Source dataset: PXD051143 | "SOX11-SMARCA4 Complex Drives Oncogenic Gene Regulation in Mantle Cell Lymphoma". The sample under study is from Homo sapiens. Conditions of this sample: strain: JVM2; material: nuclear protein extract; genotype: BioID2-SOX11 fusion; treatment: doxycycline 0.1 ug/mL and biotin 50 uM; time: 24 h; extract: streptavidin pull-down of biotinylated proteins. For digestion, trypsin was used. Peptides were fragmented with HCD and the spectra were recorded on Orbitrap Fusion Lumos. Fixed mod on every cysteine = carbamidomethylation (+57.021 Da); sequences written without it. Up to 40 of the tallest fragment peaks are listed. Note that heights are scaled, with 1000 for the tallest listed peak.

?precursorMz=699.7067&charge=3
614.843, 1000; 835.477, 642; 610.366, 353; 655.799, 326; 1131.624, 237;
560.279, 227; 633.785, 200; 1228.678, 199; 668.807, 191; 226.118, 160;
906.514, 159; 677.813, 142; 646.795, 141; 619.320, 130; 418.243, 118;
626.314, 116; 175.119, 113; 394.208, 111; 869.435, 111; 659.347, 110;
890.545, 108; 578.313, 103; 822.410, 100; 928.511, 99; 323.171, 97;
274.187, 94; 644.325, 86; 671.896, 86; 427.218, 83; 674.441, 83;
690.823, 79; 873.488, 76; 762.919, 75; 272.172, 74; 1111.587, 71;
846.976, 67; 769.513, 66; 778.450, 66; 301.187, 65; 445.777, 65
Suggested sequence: ETTLQAPQPPQAPQPLQPR - 99%
Mods: none
Chemical formula: C92H149N27O29
Calculated monoisotopic mass: 2096.1015 Da
Matched intensity: 60%
Protein: Isoform 3 of Periphilin-1 (PPHLN1, Q8NEY8-3)
Taxon: Homo sapiens
Neutral mass: 2096.098 Da
Peak labels:
614.843, 1000 = y11(2+); 835.477, 642 = y7; 610.366, 353 = y5; 655.799, 326 = n/a; 1131.624, 237 = y10;
560.279, 227 = n/a; 633.785, 200 = n/a; 1228.678, 199 = y11; 668.807, 191 = n/a; 226.118, 160 = PQ internal;
906.514, 159 = y8; 677.813, 142 = n/a; 646.795, 141 = n/a; 619.320, 130 = PQPPQA internal; 418.243, 118 = y7(2+);
626.314, 116 = b6-H2O; 175.119, 113 = y1; 394.208, 111 = APQP internal; 869.435, 111 = b8; 659.347, 110 = n/a;
890.545, 108 = n/a; 578.313, 103 = n/a; 822.410, 100 = n/a; 928.511, 99 = n/a; 323.171, 97 = PQP internal;
274.187, 94 = n/a; 644.325, 86 = b6; 671.896, 86 = n/a; 427.218, 83 = b4-H2O; 674.441, 83 = n/a;
690.823, 79 = n/a; 873.488, 76 = n/a; 762.919, 75 = y14(2+); 272.172, 74 = y2; 1111.587, 71 = n/a;
846.976, 67 = n/a; 769.513, 66 = n/a; 778.450, 66 = n/a; 301.187, 65 = n/a; 445.777, 65 = n/a